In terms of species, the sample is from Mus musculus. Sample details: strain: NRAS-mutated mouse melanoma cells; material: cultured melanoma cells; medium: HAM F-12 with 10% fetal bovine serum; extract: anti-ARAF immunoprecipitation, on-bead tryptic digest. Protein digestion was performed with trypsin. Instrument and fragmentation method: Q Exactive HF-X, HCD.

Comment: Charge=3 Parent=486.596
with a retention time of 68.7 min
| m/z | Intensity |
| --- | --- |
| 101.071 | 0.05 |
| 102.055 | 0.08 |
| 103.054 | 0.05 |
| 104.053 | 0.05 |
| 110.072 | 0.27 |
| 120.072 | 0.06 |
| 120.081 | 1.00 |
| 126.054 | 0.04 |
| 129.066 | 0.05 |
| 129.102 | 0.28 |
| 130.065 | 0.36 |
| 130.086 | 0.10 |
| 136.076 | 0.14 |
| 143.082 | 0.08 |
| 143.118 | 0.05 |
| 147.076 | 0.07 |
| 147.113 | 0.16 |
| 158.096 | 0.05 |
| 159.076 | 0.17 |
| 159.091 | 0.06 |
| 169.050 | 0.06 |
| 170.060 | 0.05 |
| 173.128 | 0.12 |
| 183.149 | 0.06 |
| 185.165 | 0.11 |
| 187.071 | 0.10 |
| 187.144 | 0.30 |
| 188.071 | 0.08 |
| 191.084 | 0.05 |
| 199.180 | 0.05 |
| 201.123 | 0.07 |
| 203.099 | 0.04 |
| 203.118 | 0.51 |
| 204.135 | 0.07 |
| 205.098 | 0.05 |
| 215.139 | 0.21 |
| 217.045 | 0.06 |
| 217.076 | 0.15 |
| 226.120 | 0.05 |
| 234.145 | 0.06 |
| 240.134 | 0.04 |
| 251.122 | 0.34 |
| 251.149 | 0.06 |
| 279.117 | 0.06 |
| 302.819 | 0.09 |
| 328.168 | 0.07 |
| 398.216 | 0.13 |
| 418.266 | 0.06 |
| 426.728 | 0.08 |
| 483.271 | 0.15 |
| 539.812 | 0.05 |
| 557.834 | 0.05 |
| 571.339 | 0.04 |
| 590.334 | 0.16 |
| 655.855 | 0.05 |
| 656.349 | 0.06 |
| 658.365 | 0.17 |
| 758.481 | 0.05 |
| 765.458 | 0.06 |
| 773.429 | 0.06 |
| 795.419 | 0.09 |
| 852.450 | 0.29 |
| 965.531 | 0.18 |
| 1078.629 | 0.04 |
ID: FMTLLGHSRPIW
Confidence: secure
Mods: none; Elemental formula: C69H104N18O15S; Calculated monoisotopic mass: 1456.7649 Da; Intensity explained: 48%; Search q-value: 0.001; Protein: 2-oxoglutarate dehydrogenase-like, mitochondrial (Ogdhl, E9Q7L0); Protein positions: 978-989; Species: Mus musculus; Termini: one end was not made by the enzyme; Residues the ladder does not order: R9-I11
Matched peaks:
104.053  Imm-M
110.072  Imm-H
120.081  Imm-F
159.091  Imm-W
187.144  internal TL-CO
205.098  y1
215.139  internal TL
251.122  a2
279.117  b2
398.216  y6++
426.728  y7++
483.271  y8++
539.812  y9++
571.339  y4
590.334  y10++
655.855  y11++
658.365  y5
795.419  y6
852.450  y7
965.531  y8
1078.629  y9